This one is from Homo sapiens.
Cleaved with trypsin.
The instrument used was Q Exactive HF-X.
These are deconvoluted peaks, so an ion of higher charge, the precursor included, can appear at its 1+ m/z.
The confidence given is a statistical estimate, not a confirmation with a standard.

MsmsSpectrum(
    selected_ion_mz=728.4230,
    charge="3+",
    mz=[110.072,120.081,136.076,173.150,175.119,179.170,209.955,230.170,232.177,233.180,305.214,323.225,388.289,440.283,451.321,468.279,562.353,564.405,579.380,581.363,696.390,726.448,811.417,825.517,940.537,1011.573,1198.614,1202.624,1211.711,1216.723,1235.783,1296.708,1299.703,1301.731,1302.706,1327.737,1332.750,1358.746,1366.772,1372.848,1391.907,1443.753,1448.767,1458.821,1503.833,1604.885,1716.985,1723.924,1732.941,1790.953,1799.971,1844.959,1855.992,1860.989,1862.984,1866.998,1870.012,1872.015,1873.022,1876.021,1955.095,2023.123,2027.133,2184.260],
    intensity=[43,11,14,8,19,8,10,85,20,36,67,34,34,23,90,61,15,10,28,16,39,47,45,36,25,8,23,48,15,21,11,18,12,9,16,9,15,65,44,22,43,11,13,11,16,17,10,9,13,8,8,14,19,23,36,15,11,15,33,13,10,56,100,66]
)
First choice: [TMTpro]-YIDDK[TMTpro]DVFQK[TMTpro] (confidence 0.99)
Modified residues: a TMTpro tag on the N-terminus, a TMTpro tag on K5 and a TMTpro tag on K10
Formula: C82[13C]21H162N16[15N]6O28
Calculated mass: 2182.2456 Da
Cleavages seen: 9 of 9
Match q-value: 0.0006
From protein: Cullin-2 (CUL2, Q13617)
Protein positions: 424-433
Measured neutral mass: 2182.247 Da
Order not shown by the fragments: none
Peak assignments:
120.081,imm F
136.076,imm Y
305.214,intact tag
440.283,a1+
451.321,y1+
468.279,b1+
562.353,y2-NH3+
579.380,y2+
581.363,b2+
696.390,b3+
726.448,y3+
811.417,b4+
825.517,y4+
940.537,y5+
1358.746,b6+
1372.848,y6+
1604.885,b8+
1732.941,b9+